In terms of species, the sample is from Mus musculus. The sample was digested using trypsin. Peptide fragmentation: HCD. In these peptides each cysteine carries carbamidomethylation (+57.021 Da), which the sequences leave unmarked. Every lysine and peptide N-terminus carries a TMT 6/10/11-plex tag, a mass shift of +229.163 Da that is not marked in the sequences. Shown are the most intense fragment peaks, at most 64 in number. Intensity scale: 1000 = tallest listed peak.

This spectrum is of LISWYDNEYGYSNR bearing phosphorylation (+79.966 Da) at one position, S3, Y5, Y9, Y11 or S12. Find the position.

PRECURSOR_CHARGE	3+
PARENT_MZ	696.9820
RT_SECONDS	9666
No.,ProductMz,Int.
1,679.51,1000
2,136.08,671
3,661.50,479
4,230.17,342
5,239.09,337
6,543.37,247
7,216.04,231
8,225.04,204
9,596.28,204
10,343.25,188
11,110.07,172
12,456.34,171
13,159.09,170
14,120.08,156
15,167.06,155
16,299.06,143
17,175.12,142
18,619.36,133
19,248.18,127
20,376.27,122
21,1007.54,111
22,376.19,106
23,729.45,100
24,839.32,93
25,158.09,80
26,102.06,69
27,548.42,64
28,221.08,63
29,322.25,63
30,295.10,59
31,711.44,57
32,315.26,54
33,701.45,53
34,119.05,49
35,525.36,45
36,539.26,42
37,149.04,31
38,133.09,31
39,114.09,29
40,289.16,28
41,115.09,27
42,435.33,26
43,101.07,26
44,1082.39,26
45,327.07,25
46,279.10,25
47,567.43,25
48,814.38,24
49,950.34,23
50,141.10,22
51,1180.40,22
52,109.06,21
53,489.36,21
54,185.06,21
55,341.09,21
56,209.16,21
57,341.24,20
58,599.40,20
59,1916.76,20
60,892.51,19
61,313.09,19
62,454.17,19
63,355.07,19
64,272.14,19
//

Site = Y9; peptide = LISWYDNEY[+79.9663]GYSNR. The observation of y4 at 539.26 and y5 at 596.28 is consistent with Y9 and inconsistent with Y11. The ions y3 at 376.19, y4 at 539.26 and y5 at 596.28 fit Y9 and not S12. Placement on Y9 fits y6 at 839.32, b6 at 1007.54 and y8 at 1082.39; placement on Y5 does not.

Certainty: near certain
Assignments: 175.12 y1 +R | 289.16 y2 +N | 376.19 y3 +S | 539.26 y4 +Y | 596.28 y5 +G | 839.32 y6 +Y[+79.9663] | 1082.39 y8 +NE | 343.25 b1 +L | 456.34 b2 +I | 543.37 b3 +S | 729.45 b4 +W | 892.51 b5 +Y | 1007.54 b6 +D | 158.09 y1-NH3 | 272.14 y2-NH3 | 950.34 y7-H2O | 1180.40 y9-NH3 | 525.36 b3-H2O | 711.44 b4-H2O | 315.26 a1 | 701.45 a4 | 102.06 imm. E | 136.08 imm. Y | 159.09 imm. W | 216.04 imm. Y(ph) | 230.17 whole tag